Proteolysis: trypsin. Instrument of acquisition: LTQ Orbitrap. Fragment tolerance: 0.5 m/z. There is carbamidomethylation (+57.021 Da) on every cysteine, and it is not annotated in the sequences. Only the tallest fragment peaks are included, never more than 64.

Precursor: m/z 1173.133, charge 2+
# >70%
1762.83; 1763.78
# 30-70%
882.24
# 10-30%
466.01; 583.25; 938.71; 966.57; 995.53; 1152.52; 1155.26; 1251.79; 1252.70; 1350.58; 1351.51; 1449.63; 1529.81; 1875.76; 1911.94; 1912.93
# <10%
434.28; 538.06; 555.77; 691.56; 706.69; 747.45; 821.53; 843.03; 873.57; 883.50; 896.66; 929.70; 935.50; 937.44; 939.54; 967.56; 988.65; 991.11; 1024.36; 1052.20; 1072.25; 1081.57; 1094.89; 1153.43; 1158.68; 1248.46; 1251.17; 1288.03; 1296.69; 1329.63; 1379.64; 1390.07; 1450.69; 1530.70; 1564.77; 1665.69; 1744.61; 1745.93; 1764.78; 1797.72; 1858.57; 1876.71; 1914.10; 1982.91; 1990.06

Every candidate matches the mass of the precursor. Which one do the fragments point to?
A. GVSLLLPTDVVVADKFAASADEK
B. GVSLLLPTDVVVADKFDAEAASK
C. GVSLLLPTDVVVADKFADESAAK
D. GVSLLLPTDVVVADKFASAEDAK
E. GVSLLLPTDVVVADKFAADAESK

GVSLLLPTDVVVADKFAADAESK, candidate E. In terms of matched b and y ions, the counts are 18 for A, 18 for B, 18 for C, 18 for D and 21 for E.

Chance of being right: 0.99
Annotation:
434.28,y4
583.25,b6
882.24,y17++
896.66,b9
938.71,y18++
966.57,y9
995.53,b10
1081.57,y10
1152.52,y11
1153.43,y11 13C
1251.79,y12
1252.70,y12 13C
1350.58,y13
1351.51,y13 13C
1379.64,b14
1449.63,y14
1450.69,y14 13C
1564.77,y15
1665.69,y16
1745.93,y17-NH3
1762.83,y17
1763.78,y17 13C
1875.76,y18
1876.71,y18 13C
1911.94,b19
1912.93,b19 13C
1982.91,b20